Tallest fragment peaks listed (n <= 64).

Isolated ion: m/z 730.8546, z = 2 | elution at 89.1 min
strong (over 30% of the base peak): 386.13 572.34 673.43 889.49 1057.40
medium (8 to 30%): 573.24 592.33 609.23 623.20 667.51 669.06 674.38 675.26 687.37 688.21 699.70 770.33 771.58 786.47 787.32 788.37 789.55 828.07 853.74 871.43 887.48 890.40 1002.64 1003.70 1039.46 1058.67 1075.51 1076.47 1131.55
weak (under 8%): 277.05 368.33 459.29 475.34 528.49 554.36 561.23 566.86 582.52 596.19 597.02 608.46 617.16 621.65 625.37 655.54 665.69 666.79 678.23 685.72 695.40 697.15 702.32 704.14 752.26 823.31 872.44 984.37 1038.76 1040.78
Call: DTIEDTLTWPNR (prob. 0.99)
Matched intensity: 59%
Cleavages seen: 7 of 11
Annotation:
y4+: 572.34
y3+: 386.13
y5+: 673.43
b8+: 889.49
b7-H2O+: 770.33
b9+: 1075.51
b8-H2O+: 871.43
y5+ M+1: 674.38
y4+ M+1: 573.24
y8+: 1002.64
y9+: 1131.55
b7+: 788.37
b8+ M+1: 890.40
b9+ M+1: 1076.47
y6+: 786.47
y8+ M+1: 1003.70
y7+: 887.48
b7+ M+1: 789.55
y4-H2O+: 554.36
b4+: 459.29

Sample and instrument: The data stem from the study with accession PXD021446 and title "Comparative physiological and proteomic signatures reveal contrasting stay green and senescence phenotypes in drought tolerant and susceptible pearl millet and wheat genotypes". Species in the dataset: Triticum aestivum and [Pennisetum] glaucum subsp. monodii. Conditions of this sample: extract: total protein, SDS-PAGE pre-fractionated, in-gel tryptic digest. Digestion protease: trypsin. MS/MS on LTQ Orbitrap Elite, fragmentation by CID. Fragments were measured at unit resolution, so match them within 0.5 m/z.